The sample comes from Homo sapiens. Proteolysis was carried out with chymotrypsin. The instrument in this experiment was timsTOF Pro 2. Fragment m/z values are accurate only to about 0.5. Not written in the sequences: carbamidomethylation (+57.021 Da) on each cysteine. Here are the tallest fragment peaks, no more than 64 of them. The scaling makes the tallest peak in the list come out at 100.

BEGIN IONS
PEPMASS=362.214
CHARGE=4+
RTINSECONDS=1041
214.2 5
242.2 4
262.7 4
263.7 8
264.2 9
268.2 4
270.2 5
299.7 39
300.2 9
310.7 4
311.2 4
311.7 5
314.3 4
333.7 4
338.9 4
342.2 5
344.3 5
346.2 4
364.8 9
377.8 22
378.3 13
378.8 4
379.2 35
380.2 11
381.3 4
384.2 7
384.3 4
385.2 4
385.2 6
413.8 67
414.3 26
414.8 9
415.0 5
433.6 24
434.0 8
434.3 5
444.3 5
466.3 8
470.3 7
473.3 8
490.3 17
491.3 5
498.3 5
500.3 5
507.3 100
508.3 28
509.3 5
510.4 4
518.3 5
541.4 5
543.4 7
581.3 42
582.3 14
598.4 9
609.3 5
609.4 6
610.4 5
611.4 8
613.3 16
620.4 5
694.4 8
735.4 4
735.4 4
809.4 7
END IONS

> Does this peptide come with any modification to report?
Modifications to report: none.

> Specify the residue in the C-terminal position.
Residue: phenylalanine (F).

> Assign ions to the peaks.
y3 +RGF (379.2), y4 +K (507.3), y5 +L (620.4), y6 +D (735.4), b2 +GR (214.2), b5 +IRD (598.4), b5²⁺ (299.7), b7²⁺ +ID (413.8), y4-NH3 (490.3), y8-H2O²⁺ (473.3), b4-NH3 (466.3), b5-NH3 (581.3), y3 13C (380.2), y4-NH3 13C (491.3), y4 13C (508.3), b5-NH3 13C (582.3)

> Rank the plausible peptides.
GRIRDIDLKRGF
Est. probability: 99%